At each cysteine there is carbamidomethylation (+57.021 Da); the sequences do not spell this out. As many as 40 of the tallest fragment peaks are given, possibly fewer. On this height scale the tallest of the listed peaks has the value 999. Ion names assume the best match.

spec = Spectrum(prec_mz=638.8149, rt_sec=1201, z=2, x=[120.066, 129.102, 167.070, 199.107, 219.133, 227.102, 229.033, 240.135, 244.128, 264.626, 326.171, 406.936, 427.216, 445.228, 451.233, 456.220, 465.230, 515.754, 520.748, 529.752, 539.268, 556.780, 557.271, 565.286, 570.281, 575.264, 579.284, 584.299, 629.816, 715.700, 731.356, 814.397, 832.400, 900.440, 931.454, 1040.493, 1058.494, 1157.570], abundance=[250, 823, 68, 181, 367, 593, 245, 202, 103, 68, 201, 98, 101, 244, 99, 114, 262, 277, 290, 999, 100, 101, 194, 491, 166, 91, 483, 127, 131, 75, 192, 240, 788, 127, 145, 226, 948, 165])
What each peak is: 120.066 (y1), 199.107 (int. TP), 219.133 (y2), 227.102 (int. PE), 240.135 (b2-H2O), 326.171 (int. PEV), 427.216 (y4-H2O), 445.228 (y4), 456.220 (b8-H2O++), 465.230 (b8++), 520.748 (b9-H2O++), 529.752 (b9++), 570.281 (b10-H2O++), 579.284 (b10++), 584.299 (b5-H2O), 629.816 (precursor-H2O++), 731.356 (b6), 814.397 (b7-H2O), 832.400 (b7), 1040.493 (b9-H2O), 1058.494 (b9), 1157.570 (b10)
First choice: KESKEETPEVT
Match confidence: confident
Close rivals: n/a
Modifications: none
Molecular formula: C53H89N13O23
Intensity explained: 70%
Bonds covered: 5 of 10
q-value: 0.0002
Protein match: Microtubule-associated protein 1B (MAP1B, P46821)
Location: 559-569
Order not shown by the fragments: K1-E6

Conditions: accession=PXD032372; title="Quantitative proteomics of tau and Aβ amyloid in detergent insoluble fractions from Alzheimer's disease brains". The biological material was derived from Homo sapiens. Conditions of this sample: material: frontal cortex; clinical group: Alzheimer's disease. The peptides come from proteins digested with Lys-N. Tandem mass spectra were obtained on Orbitrap Eclipse by means of HCD fragmentation.